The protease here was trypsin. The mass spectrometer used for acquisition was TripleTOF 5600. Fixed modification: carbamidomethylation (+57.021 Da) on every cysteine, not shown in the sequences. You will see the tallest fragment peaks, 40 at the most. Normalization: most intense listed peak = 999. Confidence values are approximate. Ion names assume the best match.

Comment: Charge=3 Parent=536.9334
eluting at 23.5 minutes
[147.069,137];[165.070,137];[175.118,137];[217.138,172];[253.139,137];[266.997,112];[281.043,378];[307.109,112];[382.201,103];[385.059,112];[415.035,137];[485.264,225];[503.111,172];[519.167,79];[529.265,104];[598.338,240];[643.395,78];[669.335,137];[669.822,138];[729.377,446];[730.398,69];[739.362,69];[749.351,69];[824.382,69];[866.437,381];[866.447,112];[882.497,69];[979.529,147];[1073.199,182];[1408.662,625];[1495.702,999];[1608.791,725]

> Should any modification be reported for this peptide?
No, there is none to report.

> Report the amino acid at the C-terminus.
R, that is, arginine.

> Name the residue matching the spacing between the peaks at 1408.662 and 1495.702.
The spacing of 87.040 matches serine (S), whose residue mass is 87.032.

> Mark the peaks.
175.118 → y1
529.265 → int. HMIF
598.338 → y4
729.377 → y5
739.362 → y12-H2O^2
866.437 → y6
979.529 → y7
1408.662 → y11
1495.702 → y12
1608.791 → prec

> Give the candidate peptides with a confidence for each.
  ISADENLHMIFYR: 0.99

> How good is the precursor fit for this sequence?
The theoretical value, m/z 536.9328, yields a relative error of +1.1 ppm.